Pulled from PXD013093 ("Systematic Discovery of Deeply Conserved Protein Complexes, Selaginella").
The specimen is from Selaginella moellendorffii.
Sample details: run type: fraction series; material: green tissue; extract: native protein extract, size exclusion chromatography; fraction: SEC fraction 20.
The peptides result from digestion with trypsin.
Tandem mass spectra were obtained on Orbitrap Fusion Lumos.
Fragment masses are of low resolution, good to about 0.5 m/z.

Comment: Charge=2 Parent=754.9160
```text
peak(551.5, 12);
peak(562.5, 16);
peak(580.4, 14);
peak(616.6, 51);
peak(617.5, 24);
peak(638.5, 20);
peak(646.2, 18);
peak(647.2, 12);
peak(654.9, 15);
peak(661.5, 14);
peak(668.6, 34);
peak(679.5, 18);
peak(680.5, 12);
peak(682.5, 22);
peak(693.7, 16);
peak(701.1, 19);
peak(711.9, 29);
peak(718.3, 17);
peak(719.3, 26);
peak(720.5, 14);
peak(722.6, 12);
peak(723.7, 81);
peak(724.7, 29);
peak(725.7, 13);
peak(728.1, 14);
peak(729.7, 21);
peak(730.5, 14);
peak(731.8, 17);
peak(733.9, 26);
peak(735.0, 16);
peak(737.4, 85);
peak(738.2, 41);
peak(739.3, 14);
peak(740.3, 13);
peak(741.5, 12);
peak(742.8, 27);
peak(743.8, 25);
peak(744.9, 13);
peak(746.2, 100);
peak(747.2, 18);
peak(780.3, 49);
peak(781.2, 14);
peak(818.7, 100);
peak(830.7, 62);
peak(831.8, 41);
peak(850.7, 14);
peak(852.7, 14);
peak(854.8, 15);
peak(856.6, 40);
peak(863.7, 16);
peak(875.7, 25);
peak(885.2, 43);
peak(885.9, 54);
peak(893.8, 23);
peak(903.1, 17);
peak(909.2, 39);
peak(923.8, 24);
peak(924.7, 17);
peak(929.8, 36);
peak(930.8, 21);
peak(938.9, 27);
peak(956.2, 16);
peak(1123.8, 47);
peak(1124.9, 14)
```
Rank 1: LSTDYVTIGDVVVK (confidence 0.45)
Interpreted peaks: y6 = 616.6, y7 +I = 729.7, y8 +T = 830.7, y9 +V = 929.8, b5 = 580.4, b6 +V = 679.5, b7 +T = 780.3, b5-18 = 562.5, b6-18 = 661.5, precursor-18(2+) = 746.2, y6 13C = 617.5, b7 13C = 781.2, y8 13C = 831.8, y9 13C = 930.8